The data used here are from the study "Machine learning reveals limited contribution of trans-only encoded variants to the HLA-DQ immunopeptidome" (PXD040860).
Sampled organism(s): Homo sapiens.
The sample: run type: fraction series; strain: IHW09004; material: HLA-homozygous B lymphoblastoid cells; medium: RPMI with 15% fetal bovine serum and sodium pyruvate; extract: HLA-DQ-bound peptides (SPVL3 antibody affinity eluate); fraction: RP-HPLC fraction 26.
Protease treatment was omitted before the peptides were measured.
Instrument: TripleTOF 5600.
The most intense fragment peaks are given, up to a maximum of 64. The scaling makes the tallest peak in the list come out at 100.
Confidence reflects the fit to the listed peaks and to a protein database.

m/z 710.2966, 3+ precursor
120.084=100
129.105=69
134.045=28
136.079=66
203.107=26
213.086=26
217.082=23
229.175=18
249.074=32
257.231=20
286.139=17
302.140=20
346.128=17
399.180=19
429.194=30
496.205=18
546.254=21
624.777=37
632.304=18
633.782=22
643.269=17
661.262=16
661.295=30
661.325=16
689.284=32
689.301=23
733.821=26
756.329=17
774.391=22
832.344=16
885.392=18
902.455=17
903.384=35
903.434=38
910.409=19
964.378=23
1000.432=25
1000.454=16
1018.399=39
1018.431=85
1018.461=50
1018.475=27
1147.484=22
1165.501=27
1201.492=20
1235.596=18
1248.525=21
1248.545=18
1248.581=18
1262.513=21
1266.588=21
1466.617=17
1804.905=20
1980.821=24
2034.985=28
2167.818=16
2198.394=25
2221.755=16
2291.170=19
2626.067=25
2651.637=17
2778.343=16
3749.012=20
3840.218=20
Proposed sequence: FPTEADLEDFTEAAVDEDD
Certainty: 98%
Elemental formula: C91H129N19O40
Theoretical neutral mass: 2127.8644 Da
Precursor error: +1.7 ppm
Source protein: Amyloid beta precursor like protein 2 (APLP2, Q06481)
Protein positions: 240-258
Measured neutral mass: 2127.868 Da
Ion assignments: 120.084 = a1 | 134.045 = y1 | 249.074 = y2 | 286.139 = int AVD | 302.140 = int TEA | 429.194 = int EADL | 546.254 = b5 | 643.269 = b6-H2O | 661.295 = b6 | 756.329 = b7-H2O | 774.391 = b7 | 885.392 = b8-H2O | 903.434 = b8 | 964.378 = y9 | 1000.432 = b9-H2O | 1018.431 = b9 | 1147.484 = b10-H2O | 1165.501 = b10 | 1248.545 = b11-H2O | 1266.588 = b11 | 1466.617 = b13